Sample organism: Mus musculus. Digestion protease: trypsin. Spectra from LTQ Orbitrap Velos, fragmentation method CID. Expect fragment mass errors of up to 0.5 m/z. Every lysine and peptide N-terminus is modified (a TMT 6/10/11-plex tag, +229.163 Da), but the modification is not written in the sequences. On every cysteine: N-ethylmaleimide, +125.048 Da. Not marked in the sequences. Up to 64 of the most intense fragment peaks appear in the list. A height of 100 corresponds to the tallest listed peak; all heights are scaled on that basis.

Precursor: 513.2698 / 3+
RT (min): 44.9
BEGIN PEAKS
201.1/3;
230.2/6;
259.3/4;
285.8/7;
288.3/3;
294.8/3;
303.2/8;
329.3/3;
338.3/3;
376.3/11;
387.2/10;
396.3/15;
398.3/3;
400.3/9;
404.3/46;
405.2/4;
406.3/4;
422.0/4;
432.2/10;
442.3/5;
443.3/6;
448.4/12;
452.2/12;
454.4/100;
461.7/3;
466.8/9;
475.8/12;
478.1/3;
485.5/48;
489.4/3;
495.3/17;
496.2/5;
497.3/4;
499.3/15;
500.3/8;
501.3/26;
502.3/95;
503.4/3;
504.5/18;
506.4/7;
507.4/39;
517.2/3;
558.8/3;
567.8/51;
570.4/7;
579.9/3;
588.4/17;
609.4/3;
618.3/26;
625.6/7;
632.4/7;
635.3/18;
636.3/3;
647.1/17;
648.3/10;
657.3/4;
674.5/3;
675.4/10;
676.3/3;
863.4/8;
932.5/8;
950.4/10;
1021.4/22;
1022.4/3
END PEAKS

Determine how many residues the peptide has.
Residue count: 10.

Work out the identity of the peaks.
y2 +QR	303.2
y3 +T	404.3
y4++ +L	259.3
y5 +A	588.4
y5++	294.8
y6 +S	675.4
y6++	338.3
y7++ +C	452.2
b2 +YL	506.4
b3 +E	635.3
b4 +C	863.4
b4++	432.2
b5 +S	950.4
b5++	475.8
b6 +A	1021.4
b7++ +L	567.8
b8++ +T	618.3
y3-NH3	387.2
y4-H2O	499.3
b5-H2O	932.5
b5-H2O++	466.8
b6-H2O++	502.3
b7-H2O++	558.8
parent-H2O+++	507.4
y3 isotope	405.2
b3 isotope	636.3
y6 isotope	676.3
b6 isotope	1022.4

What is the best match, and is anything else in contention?
1. YLECSALTQR, high